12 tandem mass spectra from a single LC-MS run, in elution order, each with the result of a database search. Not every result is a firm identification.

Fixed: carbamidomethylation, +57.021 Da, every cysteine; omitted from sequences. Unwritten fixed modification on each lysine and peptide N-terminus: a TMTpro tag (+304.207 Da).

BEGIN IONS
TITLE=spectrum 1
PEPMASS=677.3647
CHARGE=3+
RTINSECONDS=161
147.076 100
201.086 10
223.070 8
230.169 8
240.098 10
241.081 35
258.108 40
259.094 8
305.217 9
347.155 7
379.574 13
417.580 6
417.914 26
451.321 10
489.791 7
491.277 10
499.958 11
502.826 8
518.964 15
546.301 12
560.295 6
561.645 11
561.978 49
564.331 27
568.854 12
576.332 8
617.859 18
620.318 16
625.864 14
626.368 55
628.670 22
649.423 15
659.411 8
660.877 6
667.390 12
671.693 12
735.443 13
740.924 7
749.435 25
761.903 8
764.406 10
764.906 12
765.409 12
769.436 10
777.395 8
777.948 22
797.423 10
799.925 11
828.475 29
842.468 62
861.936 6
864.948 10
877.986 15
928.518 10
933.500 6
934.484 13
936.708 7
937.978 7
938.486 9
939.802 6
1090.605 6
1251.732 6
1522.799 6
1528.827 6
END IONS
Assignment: RKQN(deam)DVFGEAEQ
Probability correct: 0.80
Other candidates: RKQ(deam)NDVFGEAEQ 0.20
Localization is not certain.
Peak annotations for the first candidate: y1 147.08; internal EA 201.09; y2-H2O 258.11; y2-NH3 259.09; y3 347.16; b3-NH3++ 502.83; b4++ 568.85; b5-NH3++ 617.86; b5++ 626.37; b6-NH3++ 667.39; parent-NH3+++ 671.69; b7-NH3++ 740.92; b7++ 749.44; b8-NH3++ 769.44; b8++ 777.95; b9++ 842.47; b10++ 877.99; b11-H2O++ 933.50; b5 1251.73

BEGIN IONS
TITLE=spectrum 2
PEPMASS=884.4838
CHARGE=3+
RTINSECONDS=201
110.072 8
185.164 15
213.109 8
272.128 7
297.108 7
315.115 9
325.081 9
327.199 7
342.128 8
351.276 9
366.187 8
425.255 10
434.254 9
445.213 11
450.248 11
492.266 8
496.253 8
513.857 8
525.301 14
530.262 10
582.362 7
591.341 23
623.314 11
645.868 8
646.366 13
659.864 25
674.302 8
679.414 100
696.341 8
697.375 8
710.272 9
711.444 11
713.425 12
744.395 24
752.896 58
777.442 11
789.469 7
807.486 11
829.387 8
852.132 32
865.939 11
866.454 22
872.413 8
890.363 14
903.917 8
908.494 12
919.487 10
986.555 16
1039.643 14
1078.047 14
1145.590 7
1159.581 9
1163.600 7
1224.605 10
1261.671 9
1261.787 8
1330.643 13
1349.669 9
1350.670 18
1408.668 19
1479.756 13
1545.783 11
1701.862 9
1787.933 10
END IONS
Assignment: EKEDAHADPEIQPMK selected as M+1
Probability correct: 0.99
Intensity explained: 37%
Peak annotations: imm(H) 110.07; internal DPE 342.13; b1 434.25; y6++ 525.30; y2 582.36; b5++ 591.34; b6++ 659.86; y3 679.41; internal PEIQPM 696.34; b8-NH3++ 744.40; b8++ 752.90; y4 807.49; b10++ 865.94; y8 1261.67

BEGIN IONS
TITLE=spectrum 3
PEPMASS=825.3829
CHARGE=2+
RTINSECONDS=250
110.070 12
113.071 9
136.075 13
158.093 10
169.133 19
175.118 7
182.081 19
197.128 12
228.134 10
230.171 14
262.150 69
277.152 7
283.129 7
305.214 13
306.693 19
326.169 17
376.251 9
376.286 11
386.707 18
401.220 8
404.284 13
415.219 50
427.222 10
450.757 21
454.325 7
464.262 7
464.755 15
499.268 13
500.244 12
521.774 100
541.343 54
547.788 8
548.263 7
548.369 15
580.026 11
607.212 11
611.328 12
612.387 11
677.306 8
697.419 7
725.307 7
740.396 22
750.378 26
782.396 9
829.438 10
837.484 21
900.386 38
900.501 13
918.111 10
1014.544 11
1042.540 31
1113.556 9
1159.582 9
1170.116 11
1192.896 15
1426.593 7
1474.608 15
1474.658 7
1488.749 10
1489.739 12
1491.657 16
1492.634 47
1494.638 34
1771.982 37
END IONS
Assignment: AMGADYLSCDSR
Probability correct: 0.80
Peak annotations: imm(Y) 136.08; y1-NH3 158.09; y1 175.12; y2 262.15; intact tag 305.21; b1 376.25; y5-NH3 607.21; b5 750.38; y7 900.39; b8 1113.56

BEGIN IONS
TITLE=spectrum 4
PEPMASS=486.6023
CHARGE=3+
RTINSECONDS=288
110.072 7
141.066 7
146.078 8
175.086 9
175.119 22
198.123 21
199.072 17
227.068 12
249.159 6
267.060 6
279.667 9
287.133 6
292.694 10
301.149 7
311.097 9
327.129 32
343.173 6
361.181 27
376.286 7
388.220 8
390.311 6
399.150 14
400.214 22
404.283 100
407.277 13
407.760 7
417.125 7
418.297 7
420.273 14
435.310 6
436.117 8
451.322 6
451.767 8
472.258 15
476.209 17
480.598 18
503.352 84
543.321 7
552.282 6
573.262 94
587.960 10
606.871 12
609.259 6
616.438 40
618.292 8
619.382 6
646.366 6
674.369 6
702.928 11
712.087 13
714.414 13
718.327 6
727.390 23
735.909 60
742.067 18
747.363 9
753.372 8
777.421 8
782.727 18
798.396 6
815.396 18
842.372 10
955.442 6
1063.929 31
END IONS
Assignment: VVLAT(-h2o)DPDADR
Probability correct: 0.60
Other candidates: VVLATD(-h2o)PDADR 0.30
Localization is not certain.
Peak annotations for the first candidate: y1 175.12; internal T(-h2o)D 199.07; y5++ 287.13; y3-H2O 343.17; y3 361.18; a1 376.29; internal DPDA 399.15; b1 404.28; y4 476.21; parent-H2O+++ 480.60; b2 503.35; y5 573.26; b3 616.44; y8 842.37; y9 955.44

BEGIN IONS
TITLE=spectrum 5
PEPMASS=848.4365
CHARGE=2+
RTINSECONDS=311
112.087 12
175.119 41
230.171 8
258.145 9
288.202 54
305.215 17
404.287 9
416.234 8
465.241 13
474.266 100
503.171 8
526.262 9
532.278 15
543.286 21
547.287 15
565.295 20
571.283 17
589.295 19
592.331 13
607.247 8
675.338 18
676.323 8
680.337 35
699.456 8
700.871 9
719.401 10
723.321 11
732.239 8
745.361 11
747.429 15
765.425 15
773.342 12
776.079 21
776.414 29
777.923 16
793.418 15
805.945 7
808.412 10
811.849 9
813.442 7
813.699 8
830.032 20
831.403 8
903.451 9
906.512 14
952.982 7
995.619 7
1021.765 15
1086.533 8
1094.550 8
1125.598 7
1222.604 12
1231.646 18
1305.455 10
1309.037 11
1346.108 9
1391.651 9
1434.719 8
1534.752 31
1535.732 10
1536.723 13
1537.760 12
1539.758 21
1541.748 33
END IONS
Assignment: CTNILNSN(deam)GELR
Probability correct: 0.99
Intensity explained: 42%
Peak annotations: imm(R-NH3) 112.09; y1 175.12; y2 288.20; intact tag 305.22; b1 465.24; y4 474.27; y5-H2O 571.28; y5 589.30; y6 676.32; b3 680.34; a4 765.43; y7-NH3 773.34; b4 793.42; y8 903.45; b5 906.51; b8 1222.60; y11 1231.65; b10-NH3 1391.65

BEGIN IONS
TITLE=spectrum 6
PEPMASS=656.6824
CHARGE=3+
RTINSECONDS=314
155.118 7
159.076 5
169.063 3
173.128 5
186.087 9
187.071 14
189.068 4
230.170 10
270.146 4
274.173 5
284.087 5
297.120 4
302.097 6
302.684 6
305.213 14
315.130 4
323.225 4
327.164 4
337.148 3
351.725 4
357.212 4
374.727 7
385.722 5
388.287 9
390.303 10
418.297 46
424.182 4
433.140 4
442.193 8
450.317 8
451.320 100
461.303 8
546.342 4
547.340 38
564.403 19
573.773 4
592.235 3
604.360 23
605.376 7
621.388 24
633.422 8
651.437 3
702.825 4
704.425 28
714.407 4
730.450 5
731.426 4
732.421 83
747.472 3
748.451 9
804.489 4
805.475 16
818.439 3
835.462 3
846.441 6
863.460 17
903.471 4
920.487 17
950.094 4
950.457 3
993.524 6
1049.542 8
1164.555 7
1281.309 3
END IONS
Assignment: LEGQMGEDGNS(-h2o)IK
Probability correct: 0.50
Other candidates: LEGQMGED(-h2o)GNSIK 0.30; LEGQMGE(-h2o)DGNSIK 0.05
Localization is not certain.
Peak annotations for the first candidate: internal EG-CO 159.08; internal GQ 186.09; internal EG 187.07; internal MG 189.07; internal GED-H2O 284.09; internal EGQ-H2O 297.12; internal GED 302.10; intact tag 305.21; internal EGQ 315.13; a1 390.30; b1 418.30; internal MGED 433.14; y1 451.32; b2 547.34; y2 564.40; b3 604.36; y3 633.42; a4 704.43; b4-H2O 714.41; y4-NH3 730.45; b4 732.42; y4 747.47; y5 804.49; a5 835.46; b5-NH3 846.44; b5 863.46; b6 920.49; b8 1164.56

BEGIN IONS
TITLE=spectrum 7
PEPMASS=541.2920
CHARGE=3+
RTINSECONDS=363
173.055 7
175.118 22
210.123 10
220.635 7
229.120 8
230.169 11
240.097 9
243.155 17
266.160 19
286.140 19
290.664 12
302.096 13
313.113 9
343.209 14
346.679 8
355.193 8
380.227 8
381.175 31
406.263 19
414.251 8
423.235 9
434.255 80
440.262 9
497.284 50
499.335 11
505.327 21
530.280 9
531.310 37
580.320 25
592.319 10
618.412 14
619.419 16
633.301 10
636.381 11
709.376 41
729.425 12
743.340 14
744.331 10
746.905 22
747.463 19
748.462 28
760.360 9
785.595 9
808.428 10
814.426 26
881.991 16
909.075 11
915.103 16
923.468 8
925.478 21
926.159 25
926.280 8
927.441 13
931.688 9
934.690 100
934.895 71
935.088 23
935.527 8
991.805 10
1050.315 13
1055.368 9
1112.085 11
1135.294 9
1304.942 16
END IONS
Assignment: EPPADVWT(-h2o)PPAR
Probability correct: 0.90
Intensity explained: 29%
Peak annotations: y1 175.12; y4++ 220.64; internal ADV 286.14; y3 343.21; y6-NH3++ 346.68; y6++ 355.19; internal PPAD 381.18; a1 406.26; y4-NH3 423.24; b1 434.26; y4 440.26; b2 531.31; y6 709.38; b5 814.43; y8 923.47

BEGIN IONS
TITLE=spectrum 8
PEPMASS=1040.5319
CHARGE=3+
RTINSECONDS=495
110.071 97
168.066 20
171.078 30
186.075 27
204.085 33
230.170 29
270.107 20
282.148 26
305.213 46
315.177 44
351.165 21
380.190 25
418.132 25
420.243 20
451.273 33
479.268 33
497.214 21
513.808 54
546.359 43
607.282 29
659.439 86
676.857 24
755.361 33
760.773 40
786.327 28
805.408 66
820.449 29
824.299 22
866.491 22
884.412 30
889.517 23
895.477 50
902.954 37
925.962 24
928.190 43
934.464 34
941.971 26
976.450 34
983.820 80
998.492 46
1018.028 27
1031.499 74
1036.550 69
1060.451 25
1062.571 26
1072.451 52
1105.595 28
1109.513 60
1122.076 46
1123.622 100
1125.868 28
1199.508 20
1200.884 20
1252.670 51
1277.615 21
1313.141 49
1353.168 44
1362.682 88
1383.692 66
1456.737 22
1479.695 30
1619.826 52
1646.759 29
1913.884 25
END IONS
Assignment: IQIPEEYEGHHVMEPPVITEQSPR
Probability correct: 0.75
Peak annotations: imm(H) 110.07; intact tag 305.21; b2 546.36; b3 659.44; b13-NH3++ 925.96; b13++ 934.46; y10-H2O 1105.60; y19-NH3++ 1109.51; y10 1123.62; y11 1252.67; y12 1383.69; y14 1619.83

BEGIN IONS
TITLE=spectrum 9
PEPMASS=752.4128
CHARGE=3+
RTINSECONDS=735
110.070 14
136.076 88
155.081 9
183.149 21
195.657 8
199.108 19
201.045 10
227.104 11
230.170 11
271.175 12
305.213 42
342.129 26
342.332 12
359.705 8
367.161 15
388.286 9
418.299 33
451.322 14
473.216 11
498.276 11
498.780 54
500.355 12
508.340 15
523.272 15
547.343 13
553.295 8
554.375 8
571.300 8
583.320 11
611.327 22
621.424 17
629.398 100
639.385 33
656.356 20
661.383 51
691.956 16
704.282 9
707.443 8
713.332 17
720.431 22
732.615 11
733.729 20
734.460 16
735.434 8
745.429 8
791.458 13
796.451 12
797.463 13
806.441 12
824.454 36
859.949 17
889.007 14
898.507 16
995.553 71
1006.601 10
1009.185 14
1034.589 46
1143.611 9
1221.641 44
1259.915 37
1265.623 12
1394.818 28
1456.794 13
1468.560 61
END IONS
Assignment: LENYPIPEPGPN(deam)EVLLR
Probability correct: 0.98
Intensity explained: 51%
Peak annotations: imm(Y) 136.08; internal PG 155.08; internal PE-CO 199.11; internal PE 227.10; y2-NH3 271.18; intact tag 305.21; internal PN(deam)E 342.13; internal PGPN(deam) 367.16; b1 418.30; y9++ 498.28; y4 500.36; b2 547.34; y11++ 611.33; y5 629.40; b3 661.38; a4 796.45; b4-H2O 806.44; b4 824.45; y8 898.51; y9 995.55; b6 1034.59; y11 1221.64

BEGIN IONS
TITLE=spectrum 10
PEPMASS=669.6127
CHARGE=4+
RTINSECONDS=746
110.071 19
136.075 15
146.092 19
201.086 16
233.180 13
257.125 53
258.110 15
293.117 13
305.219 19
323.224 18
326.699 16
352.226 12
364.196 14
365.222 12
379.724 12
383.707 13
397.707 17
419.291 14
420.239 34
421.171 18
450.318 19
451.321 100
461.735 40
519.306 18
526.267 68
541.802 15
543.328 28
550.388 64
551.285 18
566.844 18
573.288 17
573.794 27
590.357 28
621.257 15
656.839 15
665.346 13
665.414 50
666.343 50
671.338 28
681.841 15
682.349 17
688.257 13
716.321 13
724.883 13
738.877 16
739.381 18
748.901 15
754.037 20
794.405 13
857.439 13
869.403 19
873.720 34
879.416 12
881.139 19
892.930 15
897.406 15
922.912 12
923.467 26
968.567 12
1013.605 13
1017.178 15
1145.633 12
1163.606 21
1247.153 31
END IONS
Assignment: DVM(ox)QQQLAEYQELLDVK selected as M+1
Probability correct: 0.99
Intensity explained: 27%
Peak annotations: imm(Y) 136.08; b1 420.24; internal EYQ 421.17; y1 451.32; b2 519.31; y2 550.39; y3 665.41; b3 666.34; b4 794.41; b7 1163.61

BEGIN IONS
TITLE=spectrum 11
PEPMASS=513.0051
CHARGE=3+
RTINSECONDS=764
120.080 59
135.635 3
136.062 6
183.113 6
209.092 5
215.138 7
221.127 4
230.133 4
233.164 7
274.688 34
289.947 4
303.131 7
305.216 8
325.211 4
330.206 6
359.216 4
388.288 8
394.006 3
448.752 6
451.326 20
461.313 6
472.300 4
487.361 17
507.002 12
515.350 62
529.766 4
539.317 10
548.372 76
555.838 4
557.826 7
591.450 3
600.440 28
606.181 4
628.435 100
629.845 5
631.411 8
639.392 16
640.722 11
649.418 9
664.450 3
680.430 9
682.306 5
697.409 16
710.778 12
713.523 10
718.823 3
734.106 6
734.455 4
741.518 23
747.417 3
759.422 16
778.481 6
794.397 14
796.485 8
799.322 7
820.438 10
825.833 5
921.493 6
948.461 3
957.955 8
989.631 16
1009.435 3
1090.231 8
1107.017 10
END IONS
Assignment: PLIIFTPK
Probability correct: 0.99
Intensity explained: 60%
Peak annotations: imm(F) 120.08; y2++ 274.69; intact tag 305.22; y3++ 325.21; a2 487.36; parent-H2O+++ 507.00; b2 515.35; y2 548.37; a3 600.44; b3 628.44; y3-H2O 631.41; y3 649.42; a4 713.52; b4 741.52; y4-H2O 778.48; y4 796.49; b6 989.63

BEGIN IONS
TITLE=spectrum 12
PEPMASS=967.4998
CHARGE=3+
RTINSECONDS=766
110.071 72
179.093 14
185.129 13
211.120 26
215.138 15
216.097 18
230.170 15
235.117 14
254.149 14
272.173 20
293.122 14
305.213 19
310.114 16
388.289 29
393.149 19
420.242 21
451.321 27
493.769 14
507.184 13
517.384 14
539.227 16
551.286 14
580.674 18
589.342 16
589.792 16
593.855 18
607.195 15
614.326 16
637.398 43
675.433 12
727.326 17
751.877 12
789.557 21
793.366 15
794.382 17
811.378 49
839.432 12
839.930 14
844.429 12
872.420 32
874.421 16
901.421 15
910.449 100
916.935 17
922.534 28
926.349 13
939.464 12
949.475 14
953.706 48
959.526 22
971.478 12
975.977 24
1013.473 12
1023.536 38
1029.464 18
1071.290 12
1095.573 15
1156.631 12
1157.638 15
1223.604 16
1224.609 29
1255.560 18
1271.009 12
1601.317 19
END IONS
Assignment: DFEDVIAEPEGTHSFDGIWK
Probability correct: 0.85
Intensity explained: 37% | Cleavage: one end was not made by the enzyme
Peak annotations: imm(H) 110.07; intact tag 305.21; b1 420.24; y1 451.32; y2 637.40; b4-H2O 793.37; b4 811.38; y12++ 839.43; y12++ 13C 839.93; b5 910.45; y5 922.53; y14++ 939.46; b6 1023.54; y7 1156.63; y7 13C 1157.64; b8 1223.60

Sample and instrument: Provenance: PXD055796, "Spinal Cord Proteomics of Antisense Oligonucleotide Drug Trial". The sample material stems from Homo sapiens. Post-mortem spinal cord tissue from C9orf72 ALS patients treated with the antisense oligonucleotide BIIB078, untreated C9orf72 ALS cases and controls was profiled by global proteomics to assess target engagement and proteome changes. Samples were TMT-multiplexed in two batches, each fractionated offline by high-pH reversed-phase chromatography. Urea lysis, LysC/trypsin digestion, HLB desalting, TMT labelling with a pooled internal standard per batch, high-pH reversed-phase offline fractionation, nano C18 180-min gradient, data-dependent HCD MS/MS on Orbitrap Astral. Sample details: run type: fraction series; material: spinal cord tissue; extract: high-pH reversed-phase peptide fraction; fraction: 62. Protease: trypsin. Recorded with HCD fragmentation (instrument: Orbitrap Astral).